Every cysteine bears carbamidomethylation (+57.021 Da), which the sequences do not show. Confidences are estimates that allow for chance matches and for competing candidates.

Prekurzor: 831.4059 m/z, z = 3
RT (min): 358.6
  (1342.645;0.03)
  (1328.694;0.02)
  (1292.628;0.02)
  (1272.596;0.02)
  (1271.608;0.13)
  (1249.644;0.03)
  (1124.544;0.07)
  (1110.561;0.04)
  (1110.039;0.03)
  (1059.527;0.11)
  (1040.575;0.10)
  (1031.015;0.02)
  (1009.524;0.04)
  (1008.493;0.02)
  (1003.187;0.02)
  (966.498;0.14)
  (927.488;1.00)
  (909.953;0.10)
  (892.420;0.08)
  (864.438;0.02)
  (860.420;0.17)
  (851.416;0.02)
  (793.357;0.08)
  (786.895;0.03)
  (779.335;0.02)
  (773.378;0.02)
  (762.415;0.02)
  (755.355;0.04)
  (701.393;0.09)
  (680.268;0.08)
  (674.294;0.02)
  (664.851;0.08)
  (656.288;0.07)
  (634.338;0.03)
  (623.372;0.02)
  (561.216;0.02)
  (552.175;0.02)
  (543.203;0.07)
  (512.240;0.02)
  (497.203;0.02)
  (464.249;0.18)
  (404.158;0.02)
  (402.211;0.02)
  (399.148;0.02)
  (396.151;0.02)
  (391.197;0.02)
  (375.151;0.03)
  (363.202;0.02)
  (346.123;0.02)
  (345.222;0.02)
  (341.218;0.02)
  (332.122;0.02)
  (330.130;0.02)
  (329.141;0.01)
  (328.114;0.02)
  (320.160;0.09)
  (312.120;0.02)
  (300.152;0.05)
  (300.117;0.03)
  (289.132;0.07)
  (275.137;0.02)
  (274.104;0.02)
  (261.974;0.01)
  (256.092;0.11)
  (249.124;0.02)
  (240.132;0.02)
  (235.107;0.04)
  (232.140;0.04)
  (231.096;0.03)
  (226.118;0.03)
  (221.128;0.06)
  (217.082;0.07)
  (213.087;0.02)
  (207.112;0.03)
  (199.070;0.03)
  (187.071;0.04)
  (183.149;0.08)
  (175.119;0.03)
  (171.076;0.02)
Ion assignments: y1 at 175.119; internal-GE at 187.071; internal-SE-H2O at 199.070; internal-ET-H2O at 213.087; internal-SE at 217.082; internal-ET at 231.096; y2 at 232.140; b3-H2O at 256.092; b3 at 274.104; internal-CK at 289.132; internal-GEL at 300.152; internal-NIL at 341.218; y3 at 345.222; b4 at 375.151; internal-DCK at 404.158; y8 2+ at 464.249; b6-H2O at 543.203; internal-FEDC at 552.175; b6 at 561.216; b7-H2O at 656.288; y11 2+ at 664.851; b7 at 674.294; y6 at 701.393; b8-H2O at 755.355; b8 at 773.378; y13 2+ at 786.895; y14-H2O 2+ at 851.416; y14 2+ at 860.420; y15 2+ at 909.953; y8 at 927.488; y16 2+ at 966.498; y17 2+ at 1031.015; y9 at 1040.575; y18 2+ at 1059.527; y19 2+ at 1110.039; y11 at 1328.694
Plausible peptides:
- GSETGELVFEDCKIPEENILGR (prob. 0.99)
Chemical formula: C106H170N28O39S
Theoretical neutral mass: 2491.1901 Da
Precursor error: +2.3 ppm
Share of listed intensity explained: 67%
Observed mass: 2491.196 Da
Order not shown by the fragments: G1-E3, E10-D11, C12-K13, P15-E16, E17-I19

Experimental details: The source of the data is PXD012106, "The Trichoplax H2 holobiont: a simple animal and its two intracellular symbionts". Organism of origin: Trichoplax sp. H2. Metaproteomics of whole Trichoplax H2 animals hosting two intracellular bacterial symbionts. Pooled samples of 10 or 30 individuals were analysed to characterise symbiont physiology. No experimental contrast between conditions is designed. Experimental condition: material: whole animals. Protein digestion was performed with trypsin. Mass spectrometer: Q Exactive. Fragmentation method: HCD.